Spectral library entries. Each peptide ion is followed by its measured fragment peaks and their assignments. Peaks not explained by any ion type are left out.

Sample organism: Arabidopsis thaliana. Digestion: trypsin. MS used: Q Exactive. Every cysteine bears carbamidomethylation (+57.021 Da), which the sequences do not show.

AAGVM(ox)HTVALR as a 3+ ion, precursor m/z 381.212
143.082 39 b2
175.120 46 y1
339.708 27 y6-H2O^2
348.714 10 y6^2
359.245 20 y3
390.233 9 y7-CH4SO^2
413.725 9 y7-NH3^2
422.230 68 y7^2
458.313 50 y4
468.278 47 y9-CH4SO^2
500.276 26 y9^2
535.800 8 y10^2
541.347 8 y5-H2O
559.361 100 y5
678.400 8 y6-H2O
696.420 73 y6
843.448 13 y7
Confidence: 99%